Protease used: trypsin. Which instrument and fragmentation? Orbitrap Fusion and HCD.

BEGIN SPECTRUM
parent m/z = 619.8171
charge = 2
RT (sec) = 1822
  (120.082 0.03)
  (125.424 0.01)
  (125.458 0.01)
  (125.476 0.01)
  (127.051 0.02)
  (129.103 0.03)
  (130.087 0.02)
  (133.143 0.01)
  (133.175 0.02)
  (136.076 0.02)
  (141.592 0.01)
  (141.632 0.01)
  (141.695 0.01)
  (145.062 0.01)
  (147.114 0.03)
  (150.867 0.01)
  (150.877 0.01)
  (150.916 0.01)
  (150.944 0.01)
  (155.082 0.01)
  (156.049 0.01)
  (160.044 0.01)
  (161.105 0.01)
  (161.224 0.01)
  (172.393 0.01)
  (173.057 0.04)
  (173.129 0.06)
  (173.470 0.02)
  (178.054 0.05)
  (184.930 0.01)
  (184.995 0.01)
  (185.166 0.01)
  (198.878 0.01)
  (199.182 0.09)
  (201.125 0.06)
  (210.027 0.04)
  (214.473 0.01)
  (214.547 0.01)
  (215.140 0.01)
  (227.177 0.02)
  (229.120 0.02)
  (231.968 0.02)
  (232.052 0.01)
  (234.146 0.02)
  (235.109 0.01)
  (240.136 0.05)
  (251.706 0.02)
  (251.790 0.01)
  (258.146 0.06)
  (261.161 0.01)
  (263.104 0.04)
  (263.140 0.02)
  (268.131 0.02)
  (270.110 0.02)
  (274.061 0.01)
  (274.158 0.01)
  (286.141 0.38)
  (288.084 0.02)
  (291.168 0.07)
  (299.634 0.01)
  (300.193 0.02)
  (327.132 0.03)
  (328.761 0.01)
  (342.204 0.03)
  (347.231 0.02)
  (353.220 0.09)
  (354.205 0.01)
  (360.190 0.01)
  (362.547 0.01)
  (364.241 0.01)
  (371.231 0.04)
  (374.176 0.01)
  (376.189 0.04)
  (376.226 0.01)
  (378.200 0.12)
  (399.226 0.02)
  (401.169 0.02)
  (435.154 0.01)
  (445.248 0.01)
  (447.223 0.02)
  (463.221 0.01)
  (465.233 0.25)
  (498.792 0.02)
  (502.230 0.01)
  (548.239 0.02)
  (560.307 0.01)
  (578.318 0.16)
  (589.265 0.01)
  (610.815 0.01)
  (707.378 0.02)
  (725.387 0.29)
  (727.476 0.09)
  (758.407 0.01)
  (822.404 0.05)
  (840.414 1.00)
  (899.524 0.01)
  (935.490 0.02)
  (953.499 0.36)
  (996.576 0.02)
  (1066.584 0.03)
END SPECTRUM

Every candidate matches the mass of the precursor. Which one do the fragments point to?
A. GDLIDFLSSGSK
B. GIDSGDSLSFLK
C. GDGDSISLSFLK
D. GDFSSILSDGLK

GDLIDFLSSGSK, option A.

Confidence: secure
Peak assignments:
mz,ion
840.414,y(8)
286.141,b(3)
953.499,y(9)
725.387,y(7)
465.233,y(5)
578.318,y(6)
378.200,y(4)
199.182,internal-LI-CO
291.168,y(3)
173.129,internal-LS-CO
201.125,internal-LS
258.146,a(3)
822.404,y(8)-H2O
173.057,b(2)
376.189,internal-IDF
263.104,internal-DF
371.231,a(4)
147.114,y(1)
129.103,y(1)-H2O
120.082,imm(F)
342.204,internal-DLI
1066.584,y(10)
227.177,internal-LI
229.120,internal-DL
234.146,y(2)
935.490,y(9)-H2O
399.226,b(4)
268.131,b(3)-H2O
447.223,y(5)-H2O
130.087,y(1)-NH3
707.378,y(7)-H2O
235.109,internal-DF-CO
261.161,internal-FL
145.062,a(2)
610.815,prec-H2O 2+
463.221,internal-DFLS
560.307,y(6)-H2O
360.190,y(4)-H2O